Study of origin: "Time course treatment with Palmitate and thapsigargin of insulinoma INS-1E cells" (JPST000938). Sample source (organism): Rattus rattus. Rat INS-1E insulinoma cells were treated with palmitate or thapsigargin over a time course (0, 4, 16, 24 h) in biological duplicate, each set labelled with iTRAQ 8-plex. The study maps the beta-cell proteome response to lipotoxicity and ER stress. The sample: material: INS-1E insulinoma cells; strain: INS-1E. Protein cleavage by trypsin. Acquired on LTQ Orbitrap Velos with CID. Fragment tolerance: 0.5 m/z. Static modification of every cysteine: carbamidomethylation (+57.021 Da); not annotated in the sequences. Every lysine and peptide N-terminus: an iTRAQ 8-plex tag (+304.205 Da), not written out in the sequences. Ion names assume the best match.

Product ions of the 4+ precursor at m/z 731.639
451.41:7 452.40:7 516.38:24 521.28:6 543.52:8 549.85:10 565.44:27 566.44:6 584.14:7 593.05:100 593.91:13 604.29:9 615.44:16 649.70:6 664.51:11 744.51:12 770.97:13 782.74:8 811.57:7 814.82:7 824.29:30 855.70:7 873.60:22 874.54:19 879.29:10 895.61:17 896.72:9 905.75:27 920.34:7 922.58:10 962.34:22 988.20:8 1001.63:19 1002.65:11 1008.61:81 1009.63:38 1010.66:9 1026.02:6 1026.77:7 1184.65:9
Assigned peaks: y4 at 516.38, y5 +V at 615.44, y6 +E at 744.51, y7 +E at 873.60, y8 +Q at 1001.63, y11^2 +KYL at 855.70, y12^2 +E at 920.34, b1 +F at 452.40, b2 +I at 565.44, b5 +NDQ at 922.58, b6^2 +Y at 543.52, b8^2 +EK at 824.29, b9^2 +Y at 905.75, b10^2 +L at 962.34, b11^2 +Q at 1026.02, b2+i at 566.44, y8+i at 1002.65
Matches:
1. FINDQYEKYLQEEVNINR: firm, 99%
Theoretical neutral mass: 2922.5337 Da
Neutral mass: 2922.527 Da
Residues the ladder does not order: N3-Q5, N15-R18